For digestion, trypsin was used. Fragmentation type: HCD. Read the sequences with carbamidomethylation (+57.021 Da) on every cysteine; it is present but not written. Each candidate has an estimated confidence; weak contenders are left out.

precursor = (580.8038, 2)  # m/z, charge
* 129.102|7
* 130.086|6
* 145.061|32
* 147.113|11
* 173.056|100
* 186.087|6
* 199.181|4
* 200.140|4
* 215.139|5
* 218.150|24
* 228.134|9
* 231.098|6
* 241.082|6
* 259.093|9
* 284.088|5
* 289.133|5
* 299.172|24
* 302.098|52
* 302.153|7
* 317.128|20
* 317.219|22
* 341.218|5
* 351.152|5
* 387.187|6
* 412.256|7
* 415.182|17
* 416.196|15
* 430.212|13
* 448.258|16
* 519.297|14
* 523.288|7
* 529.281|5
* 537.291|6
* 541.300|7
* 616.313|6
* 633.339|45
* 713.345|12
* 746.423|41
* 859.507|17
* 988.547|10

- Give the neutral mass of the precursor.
  (m/z − 1.00728) × 2 = 1159.593 Da.

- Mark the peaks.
  y1 (147.113); y2 (218.150); y3 (317.219); y4 (448.258); y5 (519.297); y6 (633.339); y7 (746.423); y8 (859.507); y9 (988.547); b1 (173.056); b2 (302.098); b3 (415.182); b6 (713.345); y1-H2O (129.102); y1-NH3 (130.086); y2-H2O (200.140); y6-NH3 (616.313); b2-H2O (284.088); a1 (145.061); a3 (387.187); internal NA (186.087); internal LN (228.134); internal LNA (299.172); internal AMV (302.153); internal NAM (317.128); internal LLN (341.218); internal LLNA (412.256); internal NAMV (416.196); internal LNAM (430.212)

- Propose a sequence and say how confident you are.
  1. [+43.0058]-EELLNAMVAK, probability 99%

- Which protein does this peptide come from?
  Coronin-7 (CORO7, P57737), residues 894 to 903.

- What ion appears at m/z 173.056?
  The peak at m/z 173.056 is b1: the first residue (E), charge 1+.

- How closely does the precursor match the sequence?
  Referenced to the computed m/z of 580.8026, the error is +2.0 ppm.